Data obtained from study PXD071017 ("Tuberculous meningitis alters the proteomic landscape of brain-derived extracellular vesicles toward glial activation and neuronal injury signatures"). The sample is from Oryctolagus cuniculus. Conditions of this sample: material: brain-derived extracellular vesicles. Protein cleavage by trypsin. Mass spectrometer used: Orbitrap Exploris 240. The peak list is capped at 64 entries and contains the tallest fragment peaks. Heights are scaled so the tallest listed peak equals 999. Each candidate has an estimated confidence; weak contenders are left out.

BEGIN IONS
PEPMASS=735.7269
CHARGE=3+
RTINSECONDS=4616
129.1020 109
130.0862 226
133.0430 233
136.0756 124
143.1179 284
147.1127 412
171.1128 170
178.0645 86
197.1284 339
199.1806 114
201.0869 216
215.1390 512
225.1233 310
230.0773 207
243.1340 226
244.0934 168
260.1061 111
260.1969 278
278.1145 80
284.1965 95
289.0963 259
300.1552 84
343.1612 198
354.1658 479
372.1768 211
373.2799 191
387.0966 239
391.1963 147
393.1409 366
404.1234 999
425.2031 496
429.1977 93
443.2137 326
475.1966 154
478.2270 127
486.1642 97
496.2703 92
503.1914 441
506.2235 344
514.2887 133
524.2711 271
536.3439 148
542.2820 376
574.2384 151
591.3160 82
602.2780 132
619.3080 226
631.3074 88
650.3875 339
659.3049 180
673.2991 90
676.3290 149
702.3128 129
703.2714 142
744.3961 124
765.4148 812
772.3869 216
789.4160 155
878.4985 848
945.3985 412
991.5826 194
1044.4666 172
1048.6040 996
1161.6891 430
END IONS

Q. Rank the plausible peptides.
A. ELEAVC(+57.02)QDVLGLLDNYLIK (confidence 0.90)

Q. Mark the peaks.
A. 147.1127 y1, 260.1969 y2, 373.2799 y3, 536.3439 y4, 650.3875 y5, 765.4148 y6, 878.4985 y7, 991.5826 y8, 1048.6040 y9, 1161.6891 y10, 243.1340 b2, 372.1768 b3, 443.2137 b4, 542.2820 b5, 702.3128 b6, 945.3985 b8, 1044.4666 b9, 129.1020 y1-H2O, 130.0862 y1-NH3, 225.1233 b2-H2O, 354.1658 b3-H2O, 425.2031 b4-H2O, 524.2711 b5-H2O, 215.1390 a2, 514.2887 a5, 143.1179 int(AV-CO), 171.1128 int(AV), 201.0869 int(EA), 230.0773 int(DN), 244.0934 int(QD), 260.1061 int(VC(+57.02)), 278.1145 int(NY), 284.1965 int(LGL), 289.0963 int(C(+57.02)Q), 300.1552 int(EAV), 343.1612 int(QDV), 391.1963 int(NYL), 393.1409 int(DNY), 404.1234 int(C(+57.02)QD), 503.1914 int(VC(+57.02)QD), 506.2235 int(LDNY), 133.0430 imm. C(cam), 136.0756 imm. Y

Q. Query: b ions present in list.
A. b2, b3, b4, b5, b6, b8 and b9.